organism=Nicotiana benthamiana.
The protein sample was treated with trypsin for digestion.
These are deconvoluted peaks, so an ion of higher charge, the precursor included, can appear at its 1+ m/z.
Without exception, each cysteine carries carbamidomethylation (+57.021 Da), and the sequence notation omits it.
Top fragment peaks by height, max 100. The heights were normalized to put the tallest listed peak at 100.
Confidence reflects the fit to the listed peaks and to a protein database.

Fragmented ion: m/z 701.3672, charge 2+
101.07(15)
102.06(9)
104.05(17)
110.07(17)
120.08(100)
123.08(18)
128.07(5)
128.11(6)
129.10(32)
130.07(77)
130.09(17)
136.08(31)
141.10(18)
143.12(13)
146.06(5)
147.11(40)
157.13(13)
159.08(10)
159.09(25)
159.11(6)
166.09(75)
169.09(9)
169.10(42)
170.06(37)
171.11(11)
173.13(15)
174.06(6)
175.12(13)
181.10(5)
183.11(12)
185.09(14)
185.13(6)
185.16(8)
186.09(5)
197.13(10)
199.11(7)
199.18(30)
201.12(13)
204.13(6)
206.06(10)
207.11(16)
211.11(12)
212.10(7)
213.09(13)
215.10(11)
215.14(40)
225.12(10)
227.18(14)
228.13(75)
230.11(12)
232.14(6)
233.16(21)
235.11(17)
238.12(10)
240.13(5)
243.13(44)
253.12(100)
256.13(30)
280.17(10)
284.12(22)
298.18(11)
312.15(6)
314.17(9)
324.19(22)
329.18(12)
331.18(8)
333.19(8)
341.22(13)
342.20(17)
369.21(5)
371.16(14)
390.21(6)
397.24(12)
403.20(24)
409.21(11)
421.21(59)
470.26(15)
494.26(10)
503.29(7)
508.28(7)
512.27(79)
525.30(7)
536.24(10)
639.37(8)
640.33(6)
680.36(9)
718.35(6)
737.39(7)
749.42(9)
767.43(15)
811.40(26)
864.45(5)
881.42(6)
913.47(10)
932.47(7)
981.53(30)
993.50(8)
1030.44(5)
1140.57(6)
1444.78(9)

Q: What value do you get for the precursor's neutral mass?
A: It comes to 1400.720 Da, via (m/z − 1.00728) × 2.

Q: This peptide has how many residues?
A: It contains 13 residues.

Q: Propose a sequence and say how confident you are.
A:
1. EIVQPTVVDPASF, very high, 99%

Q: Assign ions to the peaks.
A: 120.08 immonium F | 253.12 y2 | 512.27 int. PTVVD | 166.09 y1 | 421.21 y4 | 243.13 b2 | 215.14 a2 | 981.53 b9 | 256.13 int. PAS | 403.20 y4-H2O | 284.12 int. DPA | 324.19 b3-H2O | 342.20 b3 | 235.11 y2-H2O | 470.26 b4 | 101.07 immonium Q | 767.43 b7 | 371.16 int. DPAS | 341.22 int. IVQ | 397.24 int. PTVV | 298.18 int. PTV | 280.17 int. PTV-H2O | 536.24 y5 | 238.12 int. PAS-H2O | 225.12 b2-H2O | 102.06 a1 | 749.42 b7-H2O | 314.17 int. VVD | 932.47 y9 | 312.15 int. VDP

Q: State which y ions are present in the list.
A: y1, y2, y4, y5 and y9.